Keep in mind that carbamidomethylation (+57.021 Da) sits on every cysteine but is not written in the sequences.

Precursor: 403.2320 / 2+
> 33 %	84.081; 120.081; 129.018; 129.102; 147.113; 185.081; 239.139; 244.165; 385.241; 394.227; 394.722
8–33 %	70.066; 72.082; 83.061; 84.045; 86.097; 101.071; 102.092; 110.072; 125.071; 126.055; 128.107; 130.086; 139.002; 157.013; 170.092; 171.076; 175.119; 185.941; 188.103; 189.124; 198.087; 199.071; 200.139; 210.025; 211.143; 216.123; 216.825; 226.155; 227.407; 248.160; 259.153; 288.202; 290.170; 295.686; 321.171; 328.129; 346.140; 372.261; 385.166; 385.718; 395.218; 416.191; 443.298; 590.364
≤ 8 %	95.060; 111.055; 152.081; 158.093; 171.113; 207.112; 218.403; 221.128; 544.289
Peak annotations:
147.113 y1 +K
244.165 y2 +P
372.261 y3 +K
443.298 y4 +A
590.364 y5 +F
295.686 y5++
129.102 y1-H2O
130.086 y1-NH3
226.155 y2-H2O
198.087 b2-H2O
199.071 b2-NH3
346.140 b3-NH3
416.191 b4-H2O
544.289 b5-H2O
321.171 b6-H2O++
101.071 a1
188.103 a2
394.227 precursor-H2O++
394.722 precursor-NH3++
70.066 imm(P)
84.045 imm(Q-NH3)
84.081 imm(K-NH3)
120.081 imm(F)
Leading candidate: QSFAKPK, 0.99
Molecular formula: C37H60N10O10
Calculated monoisotopic mass: 804.4494 Da
Precursor error: +0.1 ppm
Intensity explained: 50%
Bonds covered: 5 of 6
Protein: Twinfilin-1 (Twf1, Q91YR1)
Position in protein: 321-327
Measured neutral mass: 804.449 Da

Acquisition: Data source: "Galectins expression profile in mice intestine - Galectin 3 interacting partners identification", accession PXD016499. The material is from Mus musculus. Sample details: strain: C57BL/6; material: jejunum enterocytes. Protease for the digest: trypsin. Note that fragmentation was by HCD.